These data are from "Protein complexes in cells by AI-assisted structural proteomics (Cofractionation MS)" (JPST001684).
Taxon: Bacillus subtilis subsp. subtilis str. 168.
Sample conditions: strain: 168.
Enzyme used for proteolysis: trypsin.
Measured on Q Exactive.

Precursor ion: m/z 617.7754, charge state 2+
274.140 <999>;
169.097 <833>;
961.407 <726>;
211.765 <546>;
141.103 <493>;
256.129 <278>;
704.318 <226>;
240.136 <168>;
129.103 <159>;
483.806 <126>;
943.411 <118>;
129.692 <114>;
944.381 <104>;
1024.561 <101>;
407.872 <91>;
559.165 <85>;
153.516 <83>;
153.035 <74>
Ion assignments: 274.140: y(3) +PAS; 704.318: b(6); 961.407: b(8) +EQ; 256.129: y(3)-H2O; 240.136: b(2)-H2O; 943.411: b(8)-H2O; 944.381: b(8)-NH3; 141.103: internal PA-CO; 169.097: internal PA
Proposed sequence: KEETSEEQPAS (60%)